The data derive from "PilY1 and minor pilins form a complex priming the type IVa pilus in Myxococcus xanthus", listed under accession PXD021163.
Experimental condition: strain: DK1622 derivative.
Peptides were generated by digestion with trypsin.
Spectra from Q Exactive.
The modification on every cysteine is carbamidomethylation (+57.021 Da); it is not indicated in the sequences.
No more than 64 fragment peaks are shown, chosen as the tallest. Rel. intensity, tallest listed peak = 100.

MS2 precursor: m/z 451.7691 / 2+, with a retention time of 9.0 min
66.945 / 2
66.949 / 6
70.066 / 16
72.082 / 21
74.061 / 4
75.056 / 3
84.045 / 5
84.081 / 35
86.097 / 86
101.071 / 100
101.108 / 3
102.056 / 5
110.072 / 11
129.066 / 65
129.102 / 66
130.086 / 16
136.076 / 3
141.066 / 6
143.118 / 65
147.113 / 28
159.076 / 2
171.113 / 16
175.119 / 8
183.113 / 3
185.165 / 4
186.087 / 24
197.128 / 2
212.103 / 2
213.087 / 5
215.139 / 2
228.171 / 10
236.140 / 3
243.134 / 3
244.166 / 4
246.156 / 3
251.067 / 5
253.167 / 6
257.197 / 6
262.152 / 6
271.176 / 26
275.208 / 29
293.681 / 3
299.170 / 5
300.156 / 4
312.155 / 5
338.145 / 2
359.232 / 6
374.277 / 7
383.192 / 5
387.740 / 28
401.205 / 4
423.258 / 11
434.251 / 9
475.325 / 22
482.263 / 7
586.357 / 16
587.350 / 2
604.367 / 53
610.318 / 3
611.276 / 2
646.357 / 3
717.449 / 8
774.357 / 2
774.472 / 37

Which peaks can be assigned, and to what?
147.11 = y(1), 275.21 = y(2), 374.28 = y(3), 475.33 = y(4), 604.37 = y(5), 717.45 = y(6), 359.23 = y(6)^2, 774.47 = y(7), 387.74 = y(7)^2, 423.26 = y(8)^2, 129.07 = b(2), 186.09 = b(3), 299.17 = b(4), 129.10 = y(1)-H2O, 130.09 = y(1)-NH3, 257.20 = y(2)-H2O, 586.36 = y(5)-H2O, 293.68 = y(5)-H2O^2, 610.32 = b(7)-H2O, 101.07 = a(2), 271.18 = a(4), 143.12 = int. GI-CO, 171.11 = int. GI, 215.14 = int. IE-CO, 228.17 = int. VK, 243.13 = int. IE, 300.16 = int. GIE, 401.21 = int. GIET, 72.08 = immonium V, 74.06 = immonium T, 84.05 = immonium E-H2O, 84.08 = immonium K-NH3, 86.10 = immonium L/I, 101.11 = immonium K, 102.06 = immonium E

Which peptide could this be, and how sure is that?
1. GAGIETVKK (prob. 0.99)

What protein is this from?
Small ribosomal subunit protein uS3 (rpsC, Q1D769), residues 80 to 88.

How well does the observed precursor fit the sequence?
The calculated m/z comes out at 451.7689, for an error of +0.4 ppm.

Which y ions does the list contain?
y1, y2, y3, y4, y5, y6, y7 and y8.

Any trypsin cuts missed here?
1 altogether: after K8.